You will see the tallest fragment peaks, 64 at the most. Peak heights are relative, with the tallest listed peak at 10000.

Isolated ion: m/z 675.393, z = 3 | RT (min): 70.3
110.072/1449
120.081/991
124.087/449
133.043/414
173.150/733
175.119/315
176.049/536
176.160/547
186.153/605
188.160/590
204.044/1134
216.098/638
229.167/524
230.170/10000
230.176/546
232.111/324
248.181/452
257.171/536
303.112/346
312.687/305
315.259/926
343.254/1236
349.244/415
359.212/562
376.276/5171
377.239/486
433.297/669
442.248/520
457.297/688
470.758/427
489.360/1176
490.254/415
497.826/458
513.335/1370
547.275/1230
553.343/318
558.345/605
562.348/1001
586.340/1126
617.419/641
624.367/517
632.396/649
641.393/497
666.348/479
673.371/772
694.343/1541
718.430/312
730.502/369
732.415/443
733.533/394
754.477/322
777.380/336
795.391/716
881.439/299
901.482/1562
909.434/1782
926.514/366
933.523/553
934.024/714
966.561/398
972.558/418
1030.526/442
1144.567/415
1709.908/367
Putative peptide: (tmt)-LNESLDENFK(tmt)K(tmt)
ID confidence: 99%
Close rivals: none
Calculated monoisotopic mass: 2023.1558 Da
Intensity explained: 47%
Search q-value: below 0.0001
Order not fixed by the main ion series: L5-D6
Peak labels:
* 120.081 = imm(F)
* 230.170 = tag ion
* 315.259 = a1
* 343.254 = b1
* 376.276 = y1
* 457.297 = b2
* 497.826 = y4(2+)
* 553.343 = y5-H2O(2+)
* 558.345 = a3
* 562.348 = y5(2+)
* 586.340 = b3
* 673.371 = b4
* 733.533 = y2
* 901.482 = b6
* 1030.526 = b7
* 1144.567 = b8
Further peaks fit a co-eluting peptide: (tmt)-EMGFTNMTEIQHK(tmt), 3+, precursor 675.35. Ions: b2 490.254, y2 513.335, b3 547.275, y3 641.393, b4 694.343, y4 754.477, b5 795.391, b6 909.434

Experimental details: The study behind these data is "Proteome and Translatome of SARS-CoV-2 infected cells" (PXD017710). The sample was obtained from Homo sapiens. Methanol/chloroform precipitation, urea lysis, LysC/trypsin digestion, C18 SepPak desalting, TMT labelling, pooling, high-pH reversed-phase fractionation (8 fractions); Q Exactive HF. The enzyme used for digestion was trypsin. Mass spectrometer: Q Exactive HF. Fragmentation method: HCD.